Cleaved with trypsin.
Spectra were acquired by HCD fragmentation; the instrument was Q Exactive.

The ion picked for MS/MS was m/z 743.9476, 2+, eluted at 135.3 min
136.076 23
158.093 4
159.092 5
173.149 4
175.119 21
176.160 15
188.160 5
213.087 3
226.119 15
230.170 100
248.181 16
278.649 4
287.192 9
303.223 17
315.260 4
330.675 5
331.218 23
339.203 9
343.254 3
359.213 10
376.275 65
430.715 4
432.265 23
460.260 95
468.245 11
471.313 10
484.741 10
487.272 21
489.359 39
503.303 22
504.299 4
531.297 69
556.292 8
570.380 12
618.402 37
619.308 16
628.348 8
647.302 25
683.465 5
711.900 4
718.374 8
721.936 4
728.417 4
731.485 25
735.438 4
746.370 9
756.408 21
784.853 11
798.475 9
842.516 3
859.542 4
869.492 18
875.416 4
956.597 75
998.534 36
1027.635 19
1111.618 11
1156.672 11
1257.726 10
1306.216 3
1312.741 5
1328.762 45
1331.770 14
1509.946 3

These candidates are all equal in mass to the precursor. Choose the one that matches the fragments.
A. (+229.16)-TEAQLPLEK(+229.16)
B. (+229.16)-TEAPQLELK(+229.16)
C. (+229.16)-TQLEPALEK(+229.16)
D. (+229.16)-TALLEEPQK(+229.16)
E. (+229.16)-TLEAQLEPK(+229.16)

The answer is B, (+229.16)-TEAPQLELK(+229.16).

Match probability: 99%
Assigned peaks: 226.12 is int PQ; 230.17 is whole tag; 303.22 is a(1); 331.22 is b(1); 339.20 is int PQL; 376.28 is y(1); 432.27 is a(2); 460.26 is b(2); 468.25 is int PQLE; 489.36 is y(2); 503.30 is a(3); 531.30 is b(3); 618.40 is y(3); 628.35 is b(4); 728.42 is a(5); 731.49 is y(4); 735.44 is p-NH3^2; 756.41 is b(5); 842.52 is y(5)-NH3; 859.54 is y(5); 869.49 is b(6); 956.60 is y(6); 998.53 is b(7); 1027.64 is y(7); 1111.62 is b(8); 1156.67 is y(8)